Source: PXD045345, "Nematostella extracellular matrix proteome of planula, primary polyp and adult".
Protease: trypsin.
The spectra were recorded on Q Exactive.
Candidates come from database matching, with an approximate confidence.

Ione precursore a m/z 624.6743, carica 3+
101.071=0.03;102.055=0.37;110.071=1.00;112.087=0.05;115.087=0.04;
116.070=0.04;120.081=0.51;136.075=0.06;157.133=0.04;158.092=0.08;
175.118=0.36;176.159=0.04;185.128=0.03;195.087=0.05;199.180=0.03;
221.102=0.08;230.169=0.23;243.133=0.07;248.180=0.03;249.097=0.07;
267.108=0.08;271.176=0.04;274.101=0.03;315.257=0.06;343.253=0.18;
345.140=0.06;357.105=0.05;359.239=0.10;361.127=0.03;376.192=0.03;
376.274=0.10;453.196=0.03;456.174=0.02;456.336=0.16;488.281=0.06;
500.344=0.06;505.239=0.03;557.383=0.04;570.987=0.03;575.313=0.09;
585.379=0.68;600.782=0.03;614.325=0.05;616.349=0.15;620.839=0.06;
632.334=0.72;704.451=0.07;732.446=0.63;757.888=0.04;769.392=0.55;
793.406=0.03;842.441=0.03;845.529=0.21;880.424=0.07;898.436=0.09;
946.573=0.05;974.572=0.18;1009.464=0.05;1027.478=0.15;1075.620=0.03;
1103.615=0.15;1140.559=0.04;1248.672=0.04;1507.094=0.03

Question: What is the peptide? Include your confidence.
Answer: [TMT6plex]-LIEFIEEHGSEALR
Certainty: almost certain, 99%
Not ruled out: none in contention

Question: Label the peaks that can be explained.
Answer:
175.118 y1
359.239 y3
488.281 y4
575.313 y5
632.334 y6
769.392 y7
898.436 y8
1027.478 y9
1140.559 y10
343.253 b1
456.336 b2
585.379 b3
732.446 b4
845.529 b5
974.572 b6
1103.615 b7
620.839 b8^2
158.092 y1-17
271.176 y2-17
614.325 y6-18
376.192 y7-18^2
880.424 y8-18
1009.464 y9-18
505.239 y9-18^2
315.257 a1
557.383 a3
704.451 a4
946.573 a6
1075.620 a7
157.133 AL-28 internal
185.128 AL internal
195.087 HG internal
243.133 IE internal
249.097 EH-18 internal
267.108 EH internal
274.101 GSE internal
345.140 GSEA internal
102.055 imm. E
110.071 imm. H
112.087 imm. R-17
120.081 imm. F
230.169 whole tag

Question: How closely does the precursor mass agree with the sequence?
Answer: The calculated value is m/z 624.6737, and the resulting error is +1.0 ppm.

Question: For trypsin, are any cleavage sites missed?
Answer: No site was missed.